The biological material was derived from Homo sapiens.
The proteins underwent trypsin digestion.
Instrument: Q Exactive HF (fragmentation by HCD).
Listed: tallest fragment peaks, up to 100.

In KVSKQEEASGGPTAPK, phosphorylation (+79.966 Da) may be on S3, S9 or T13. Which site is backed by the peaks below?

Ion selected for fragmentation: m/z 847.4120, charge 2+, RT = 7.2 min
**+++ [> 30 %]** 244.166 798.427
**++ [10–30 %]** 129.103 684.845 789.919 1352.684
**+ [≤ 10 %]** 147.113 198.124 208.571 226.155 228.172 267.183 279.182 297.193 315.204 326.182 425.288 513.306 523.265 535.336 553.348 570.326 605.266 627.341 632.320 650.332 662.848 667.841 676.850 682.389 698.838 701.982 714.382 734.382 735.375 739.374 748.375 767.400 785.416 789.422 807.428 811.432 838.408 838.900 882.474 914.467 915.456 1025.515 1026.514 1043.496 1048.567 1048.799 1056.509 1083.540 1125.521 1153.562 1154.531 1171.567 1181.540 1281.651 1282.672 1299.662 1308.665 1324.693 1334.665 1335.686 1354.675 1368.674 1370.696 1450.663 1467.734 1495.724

Assigned site S3: KVS(+79.97)KQEEASGGPTAPK. S3, not S9, is consistent with y9+ at 785.416, y11+ at 1043.496 and y12+ at 1171.567. y9+ at 785.416, y11+ at 1043.496 and y12+ at 1171.567 can be matched with the modification on S3, but not with it on T13.

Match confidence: 99%
Labelled peaks:
* 147.113 = y1+
* 244.166 = y2+
* 315.204 = y3+
* 513.306 = y5+
* 570.326 = y6+
* 627.341 = y7+
* 714.382 = y8+
* 785.416 = y9+
* 914.467 = y10+
* 1043.496 = y11+
* 1171.567 = y12+
* 1299.662 = y13+
* 650.332 = y13++
* 228.172 = b2+
* 523.265 = b4+
* 1181.540 = b11+
* 1450.663 = b14+
* 129.103 = y1-H2O+
* 226.155 = y2-H2O+
* 767.400 = y9-H2O+
* 1153.562 = y12-H2O+
* 1154.531 = y12-NH3+
* 1368.674 = y14-H3PO4+
* 684.845 = y14-H3PO4++
* 1467.734 = y15-H3PO4+
* 734.382 = y15-H3PO4++
* 297.193 = b3-H3PO4+
* 425.288 = b4-H3PO4+
* 553.348 = b5-H3PO4+
* 682.389 = b6-H3PO4+
* 811.432 = b7-H3PO4+
* 882.474 = b8-H3PO4+
* 1026.514 = b10-H3PO4+
* 1083.540 = b11-H3PO4+
* 1281.651 = b13-H3PO4+
* 1352.684 = b14-H3PO4+
* 676.850 = b14-H3PO4++
* 798.427 = parent-H3PO4++
* 838.408 = parent-H2O++
* 838.900 = parent-NH3++